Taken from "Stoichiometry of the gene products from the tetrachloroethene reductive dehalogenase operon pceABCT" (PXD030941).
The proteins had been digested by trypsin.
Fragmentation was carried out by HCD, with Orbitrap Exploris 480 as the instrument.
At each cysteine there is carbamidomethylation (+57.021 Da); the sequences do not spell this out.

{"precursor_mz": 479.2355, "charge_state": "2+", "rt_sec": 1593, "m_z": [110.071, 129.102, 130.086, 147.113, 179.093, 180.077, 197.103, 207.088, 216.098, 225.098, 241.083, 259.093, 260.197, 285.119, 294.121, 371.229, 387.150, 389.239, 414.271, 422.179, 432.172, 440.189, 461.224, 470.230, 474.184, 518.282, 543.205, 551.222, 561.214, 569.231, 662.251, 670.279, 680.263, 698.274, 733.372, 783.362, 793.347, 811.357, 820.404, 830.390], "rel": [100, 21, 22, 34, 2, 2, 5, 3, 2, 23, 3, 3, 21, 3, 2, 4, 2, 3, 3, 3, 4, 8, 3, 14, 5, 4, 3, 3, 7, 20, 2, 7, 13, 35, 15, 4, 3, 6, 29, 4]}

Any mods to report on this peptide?
No, there is none to report.

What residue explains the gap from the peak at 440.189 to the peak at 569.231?
The separation is 129.042, consistent with glutamate (E) at residue mass 129.043.

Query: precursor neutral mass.
M = (m/z − 1.00728) × 2 = 956.456 Da.

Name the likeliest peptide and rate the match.
HSSQEEIK
How sure: 0.99

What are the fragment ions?
110.071: imm H
698.274: b6
147.113: y1
820.404: y7
225.098: b2
130.086: y1-17
260.197: y2
129.102: y1-18
569.231: b5
733.372: y6
470.230: parent-18^2
680.263: b6-18
440.189: b4
670.279: a6
811.357: b7
474.184: int. SQEE
197.103: a2
783.362: a7
371.229: y3-18
518.282: y4
432.172: int. SSQE
551.222: b5-18
389.239: y3
207.088: b2-18
422.179: b4-18
241.083: int. EE-18
793.347: b7-18
259.093: int. EE
285.119: b5^2
216.098: int. SQ
387.150: int. QEE
294.121: b3-18